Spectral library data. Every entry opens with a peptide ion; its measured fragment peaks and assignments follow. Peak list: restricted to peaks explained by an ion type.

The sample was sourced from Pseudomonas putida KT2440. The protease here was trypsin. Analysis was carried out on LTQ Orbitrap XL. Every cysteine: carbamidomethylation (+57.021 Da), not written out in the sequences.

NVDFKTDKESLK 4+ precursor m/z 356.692
120.081=425 <imm. F>
129.102=999 <y1-H2O>
130.087=258 <y1-NH3>
147.113=411 <y1>
186.124=90 <a2>
302.689=35 <y5++>
360.201=141 <y6++>
365.873=501 <y9+++>
404.216=265 <y10+++>
404.550=280 <y10+++ isotope>
410.722=218 <y7++>
474.772=265 <y8++>
548.307=32 <y9++>
Certainty: 99%